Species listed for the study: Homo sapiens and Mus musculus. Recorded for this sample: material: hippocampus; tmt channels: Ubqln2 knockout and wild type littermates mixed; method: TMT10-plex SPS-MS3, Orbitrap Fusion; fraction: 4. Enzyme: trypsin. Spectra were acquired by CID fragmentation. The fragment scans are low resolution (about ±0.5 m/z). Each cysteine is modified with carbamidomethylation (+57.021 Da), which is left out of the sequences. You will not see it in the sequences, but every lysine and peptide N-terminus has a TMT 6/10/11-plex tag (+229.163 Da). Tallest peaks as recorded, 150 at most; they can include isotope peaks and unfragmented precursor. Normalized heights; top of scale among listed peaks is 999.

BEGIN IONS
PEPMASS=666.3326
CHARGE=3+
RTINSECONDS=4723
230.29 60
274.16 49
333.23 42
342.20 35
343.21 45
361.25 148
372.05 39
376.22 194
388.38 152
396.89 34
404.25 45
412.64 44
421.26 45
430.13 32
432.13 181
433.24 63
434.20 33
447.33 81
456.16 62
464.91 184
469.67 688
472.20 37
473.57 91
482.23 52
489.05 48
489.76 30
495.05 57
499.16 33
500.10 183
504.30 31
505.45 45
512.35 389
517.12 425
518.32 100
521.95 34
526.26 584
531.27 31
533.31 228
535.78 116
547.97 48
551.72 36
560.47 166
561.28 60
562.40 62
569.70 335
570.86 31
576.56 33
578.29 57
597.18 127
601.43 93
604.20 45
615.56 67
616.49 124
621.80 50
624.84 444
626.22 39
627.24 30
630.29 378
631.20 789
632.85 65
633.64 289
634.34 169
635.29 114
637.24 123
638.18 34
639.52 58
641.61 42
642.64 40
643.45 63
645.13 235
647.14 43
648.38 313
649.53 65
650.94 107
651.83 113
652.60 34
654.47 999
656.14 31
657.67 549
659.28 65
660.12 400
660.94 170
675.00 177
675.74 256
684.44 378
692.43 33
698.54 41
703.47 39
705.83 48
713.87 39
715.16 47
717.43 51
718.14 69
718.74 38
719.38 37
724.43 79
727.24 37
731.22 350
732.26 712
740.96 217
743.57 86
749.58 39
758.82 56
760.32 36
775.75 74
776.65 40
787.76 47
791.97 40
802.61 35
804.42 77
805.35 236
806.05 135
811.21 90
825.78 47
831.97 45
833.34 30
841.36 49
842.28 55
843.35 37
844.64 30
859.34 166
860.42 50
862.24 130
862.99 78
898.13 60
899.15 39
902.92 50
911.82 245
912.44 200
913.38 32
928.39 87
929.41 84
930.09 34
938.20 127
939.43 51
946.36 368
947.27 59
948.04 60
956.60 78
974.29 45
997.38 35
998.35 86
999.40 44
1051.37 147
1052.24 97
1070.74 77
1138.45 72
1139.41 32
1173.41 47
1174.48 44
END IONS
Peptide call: HDPDEDISQTIENVR
Match confidence: 0.99
Calculated mass: 1995.9701 Da
Intensity explained: 36%
Bond coverage: 9 of 14
Assigned peaks: y2 (274.16), y4 (517.12), y5 (630.29), y6 (731.22), y7 (859.34), y8 (946.36), y8++ (473.57), b2 (482.23), b6 (938.20), b6++ (469.67), b7 (1051.37), b7++ (526.26), b8 (1138.45), b8++ (569.70), b9++ (633.64), b10++ (684.44), b11++ (740.96), b13++ (862.24), b14++ (911.82), y4-NH3 (500.10), b9-H2O++ (624.84), b12++ or b5-H2O (805.35), prec-H2O+++ (660.12), y4 iso1 (518.32), y7 iso1 (860.42), y8 iso1 (947.27), b7 iso1 (1052.24), b8 iso1 (1139.41)